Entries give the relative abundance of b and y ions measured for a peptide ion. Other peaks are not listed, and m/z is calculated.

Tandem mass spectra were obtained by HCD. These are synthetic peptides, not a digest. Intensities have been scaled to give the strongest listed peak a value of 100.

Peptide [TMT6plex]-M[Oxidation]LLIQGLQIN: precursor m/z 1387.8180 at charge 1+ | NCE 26
246.1448 <2> y2
377.2056 <5> b1
490.2897 <8> b2
603.3737 <27> b3
672.3675 <5> y6
716.4578 <49> b4
785.4516 <3> y7
844.5164 <49> b5
901.5378 <19> b6
1014.6219 <52> b7
1142.6805 <69> b8
1255.7645 <100> b9

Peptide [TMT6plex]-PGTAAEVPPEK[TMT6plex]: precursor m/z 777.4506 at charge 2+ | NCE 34
376.2757 <20> y1
384.2444 <5> b2
485.2921 <10> b3
505.3183 <2> y2
556.3292 <11> b4
602.3711 <10> y3
627.3663 <9> b5
699.4238 <100> y4
756.4089 <49> b6
798.4922 <12> y5
855.4774 <51> b7
927.5349 <4> y6
952.5301 <2> b8
998.5720 <5> y7
1069.6091 <3> y8
1178.6255 <2> b10

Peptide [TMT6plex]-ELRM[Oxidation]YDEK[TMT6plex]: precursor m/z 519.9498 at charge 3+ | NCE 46
253.1628 <13> y2++
314.7026 <26> b3++
359.2128 <64> b1
376.2757 <80> y1
472.2969 <39> b2
505.3183 <100> y2
620.3453 <39> y3
628.3979 <6> b3
783.4086 <17> y4
1182.5663 <12> b7

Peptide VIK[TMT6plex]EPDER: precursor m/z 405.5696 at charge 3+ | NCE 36
175.1190 <67> y1
213.1598 <8> b2
258.6243 <4> y4++
285.7125 <2> b3++
304.1616 <100> y2
419.1885 <10> y3
501.7745 <25> y6++
516.2413 <36> y4
558.3165 <5> y7++
570.4177 <9> b3
645.2839 <5> y5

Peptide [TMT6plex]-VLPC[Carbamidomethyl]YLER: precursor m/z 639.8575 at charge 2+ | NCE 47
175.1190 <90> y1
304.1616 <9> y2
329.2386 <100> b1
417.2456 <6> y3
442.3227 <97> b2
539.3754 <3> b3
580.3090 <7> y4
699.4061 <21> b4
740.3396 <5> y5
837.3923 <13> y6
862.4694 <4> b5
950.4764 <5> y7

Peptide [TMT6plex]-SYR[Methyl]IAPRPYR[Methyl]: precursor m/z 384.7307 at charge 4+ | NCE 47
189.1346 <100> y1
225.1290 <3> y3++
303.1795 <17> y4++
317.2022 <62> b1
325.6948 <100> b3++
351.7059 <20> y5++
352.1979 <41> y2
382.2368 <15> b4++
387.2245 <16> y6++
417.7554 <8> b5++
443.7665 <20> y7++
449.2507 <78> y3
480.2656 <27> b2
605.3518 <7> y4
773.4417 <2> y6